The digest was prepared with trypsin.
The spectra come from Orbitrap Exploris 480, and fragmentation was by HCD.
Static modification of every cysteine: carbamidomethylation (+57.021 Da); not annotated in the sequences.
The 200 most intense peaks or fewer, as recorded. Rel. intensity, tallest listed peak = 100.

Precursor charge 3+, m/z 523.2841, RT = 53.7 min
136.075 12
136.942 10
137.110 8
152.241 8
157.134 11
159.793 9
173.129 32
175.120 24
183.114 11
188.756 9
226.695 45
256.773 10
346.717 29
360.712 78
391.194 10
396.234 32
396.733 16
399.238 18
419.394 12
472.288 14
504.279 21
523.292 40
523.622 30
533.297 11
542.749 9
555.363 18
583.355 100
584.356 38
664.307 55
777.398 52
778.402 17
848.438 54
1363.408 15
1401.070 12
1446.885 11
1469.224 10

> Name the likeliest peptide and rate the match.
RIEIAHALCLSER
Confidence: 0.99

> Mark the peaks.
m/z 175.120: y1
m/z 360.712: b6^2
m/z 391.194: y3
m/z 396.234: b7^2
m/z 396.733: b7^2 iso1
m/z 399.238: b3
m/z 504.279: y4
m/z 555.363: a5
m/z 583.355: b5
m/z 584.356: b5 iso1
m/z 664.307: y5
m/z 777.398: y6
m/z 778.402: y6 iso1
m/z 848.438: y7

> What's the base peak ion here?
m/z 583.355 corresponds to b5, i.e. the first 5 residues (RIEIA), charge 1+.